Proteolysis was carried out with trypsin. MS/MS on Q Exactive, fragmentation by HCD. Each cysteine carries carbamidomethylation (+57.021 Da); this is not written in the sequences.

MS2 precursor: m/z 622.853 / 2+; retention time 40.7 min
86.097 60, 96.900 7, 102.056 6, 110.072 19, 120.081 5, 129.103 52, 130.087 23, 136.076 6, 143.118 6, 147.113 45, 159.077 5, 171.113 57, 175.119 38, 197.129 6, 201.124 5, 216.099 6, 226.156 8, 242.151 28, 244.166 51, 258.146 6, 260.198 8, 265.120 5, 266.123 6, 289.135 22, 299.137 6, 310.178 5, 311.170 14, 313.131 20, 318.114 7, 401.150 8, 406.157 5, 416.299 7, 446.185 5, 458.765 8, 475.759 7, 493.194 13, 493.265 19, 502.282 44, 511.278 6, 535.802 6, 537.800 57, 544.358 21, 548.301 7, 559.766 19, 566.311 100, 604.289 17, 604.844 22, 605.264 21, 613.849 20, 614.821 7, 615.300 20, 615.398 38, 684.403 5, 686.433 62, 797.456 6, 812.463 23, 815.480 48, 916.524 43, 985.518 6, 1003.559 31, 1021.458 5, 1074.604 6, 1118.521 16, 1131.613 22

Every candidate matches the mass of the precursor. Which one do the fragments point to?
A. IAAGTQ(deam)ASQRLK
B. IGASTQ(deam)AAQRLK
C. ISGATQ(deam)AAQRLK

Which one? B, IGASTQ(deam)AAQRLK.

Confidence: high
Labelled peaks: 86.097 [imm. L/I]; 129.103 [y1-H2O]; 130.087 [y1-NH3]; 143.118 [a2]; 147.113 [y1]; 159.077 [internal-AS]; 171.113 [b2]; 216.099 [internal-GAS]; 242.151 [b3]; 260.198 [y2]; 311.170 [b4-H2O]; 416.299 [y3]; 458.765 [y8(2+)]; 502.282 [y9(2+)]; 537.800 [y10(2+)]; 544.358 [y4]; 566.311 [y11(2+)]; 613.849 [parent-H2O(2+)]; 615.398 [y5]; 686.433 [y6]; 815.480 [y7]; 916.524 [y8]; 985.518 [b10]; 1003.559 [y9]; 1074.604 [y10]; 1131.613 [y11]